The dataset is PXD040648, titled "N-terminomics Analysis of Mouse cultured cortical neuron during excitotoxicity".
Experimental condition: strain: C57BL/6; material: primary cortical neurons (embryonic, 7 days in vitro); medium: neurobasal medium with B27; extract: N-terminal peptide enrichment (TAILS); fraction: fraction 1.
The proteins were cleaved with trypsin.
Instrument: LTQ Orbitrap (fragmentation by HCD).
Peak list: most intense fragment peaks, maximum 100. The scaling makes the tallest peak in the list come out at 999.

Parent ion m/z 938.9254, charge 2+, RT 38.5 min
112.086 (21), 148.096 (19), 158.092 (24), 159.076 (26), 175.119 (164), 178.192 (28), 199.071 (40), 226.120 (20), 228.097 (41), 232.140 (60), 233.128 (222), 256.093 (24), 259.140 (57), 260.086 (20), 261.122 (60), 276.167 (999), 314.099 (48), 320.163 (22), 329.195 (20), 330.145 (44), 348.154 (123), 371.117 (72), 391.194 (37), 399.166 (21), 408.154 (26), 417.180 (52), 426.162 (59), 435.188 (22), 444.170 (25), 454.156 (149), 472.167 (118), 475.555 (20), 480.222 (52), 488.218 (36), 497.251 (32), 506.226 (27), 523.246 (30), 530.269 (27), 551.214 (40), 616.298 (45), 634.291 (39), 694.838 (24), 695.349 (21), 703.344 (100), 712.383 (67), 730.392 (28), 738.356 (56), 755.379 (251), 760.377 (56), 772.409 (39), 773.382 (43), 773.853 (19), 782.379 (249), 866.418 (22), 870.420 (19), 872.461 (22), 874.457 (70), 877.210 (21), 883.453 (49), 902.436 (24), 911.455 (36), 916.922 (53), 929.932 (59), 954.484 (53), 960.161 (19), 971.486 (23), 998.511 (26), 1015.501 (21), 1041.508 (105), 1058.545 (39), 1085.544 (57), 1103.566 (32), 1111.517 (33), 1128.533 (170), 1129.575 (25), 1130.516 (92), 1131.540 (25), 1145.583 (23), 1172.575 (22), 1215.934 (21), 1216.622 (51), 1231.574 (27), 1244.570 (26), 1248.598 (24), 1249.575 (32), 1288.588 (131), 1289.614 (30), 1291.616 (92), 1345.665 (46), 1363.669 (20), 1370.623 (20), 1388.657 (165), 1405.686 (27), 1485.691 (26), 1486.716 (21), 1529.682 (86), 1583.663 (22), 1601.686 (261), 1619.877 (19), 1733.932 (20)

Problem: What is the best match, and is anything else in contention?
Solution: [Gln->pyro-Glu]-QSDGTPYSSAQPQRDTR
Confidence: 0.99
Close rivals: none close

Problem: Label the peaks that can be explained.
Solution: R-NH3 immonium = 112.086 | y_1-NH3 = 158.092 | GT internal = 159.076 | y_1 = 175.119 | b_2 = 199.071 | QP internal = 226.120 | PY-CO internal = 233.128 | y_2-NH3 = 259.140 | SDG internal = 260.086 | PY internal = 261.122 | y_2 = 276.167 | b_3 = 314.099 | PYS-H2O internal = 330.145 | PYS internal = 348.154 | b_4 = 371.117 | y_3 = 391.194 | PYSS internal = 435.188 | a_5 = 444.170 | b_5-H2O = 454.156 | b_5 = 472.167 | PYSSA internal = 506.226 | y_4-NH3 = 530.269 | b_6-H2O = 551.214 | y_12-NH3(2+) = 694.838 | y_12(2+) = 703.344 | y_6-NH3 = 755.379 | y_6 = 772.409 | y_14-H2O(2+) = 773.382 | y_14-NH3(2+) = 773.853 | y_14(2+) = 782.379 | y_7-NH3 = 883.453 | parent-H2O(2+) = 929.932 | y_8-NH3 = 954.484 | y_8 = 971.486 | y_9-NH3 = 1041.508 | y_9 = 1058.545 | y_10-NH3 = 1128.533 | y_10 = 1145.583 | y_11-NH3 = 1291.616 | y_12-NH3 = 1388.657 | y_12 = 1405.686 | b_15-H2O = 1583.663 | b_15 = 1601.686

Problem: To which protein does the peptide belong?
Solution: G protein-regulated inducer of neurite outgrowth 1 (Gprin1, Q3UNH4), residues 648 to 664.

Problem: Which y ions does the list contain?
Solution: y1, y2, y3, y6, y8, y9, y10, y12 and y14.